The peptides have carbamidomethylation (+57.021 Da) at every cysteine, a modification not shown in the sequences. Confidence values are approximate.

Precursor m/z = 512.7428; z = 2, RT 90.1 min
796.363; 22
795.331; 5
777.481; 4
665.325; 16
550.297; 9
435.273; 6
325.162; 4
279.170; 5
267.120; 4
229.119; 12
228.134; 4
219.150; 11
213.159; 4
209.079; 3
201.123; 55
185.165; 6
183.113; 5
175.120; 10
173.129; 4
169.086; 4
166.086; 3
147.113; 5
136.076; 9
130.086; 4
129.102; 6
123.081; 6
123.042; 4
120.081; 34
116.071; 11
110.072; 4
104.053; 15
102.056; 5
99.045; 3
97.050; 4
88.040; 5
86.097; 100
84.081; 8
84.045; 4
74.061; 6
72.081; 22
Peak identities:
y1+ +R	175.120
y3+ +FI	435.273
y4+ +D	550.297
y5+ +D	665.325
y6+ +M	796.363
b2+ +DL	229.119
a1+	88.040
a2+	201.123
imm(L/I)	86.097
imm(M)	104.053
imm(F)	120.081
Peptide: DLMDDFIR, confident
Mods: none
Elemental formula: C44H69N11O15S
Calculated mass: 1023.4695 Da
Precursor mass error: +1.5 ppm
Share of listed intensity explained: 63%
Bonds covered: 5 of 7
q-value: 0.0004
Organism: Giardia intestinalis
Precursor neutral mass: 1023.471 Da
Residues whose order the peaks leave open: D1-L2, F6-I7

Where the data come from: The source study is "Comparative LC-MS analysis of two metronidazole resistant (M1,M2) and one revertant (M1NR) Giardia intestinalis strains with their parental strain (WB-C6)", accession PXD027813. Species sampled: Giardia lamblia ATCC 50803. Conditions of this sample: material: trophozoite cells; medium: TYI-S-33; strain: WB-C6; genotype: parental, metronidazole sensitive. Protease: trypsin. Mass spectrometer Q Exactive Plus, fragmentation HCD.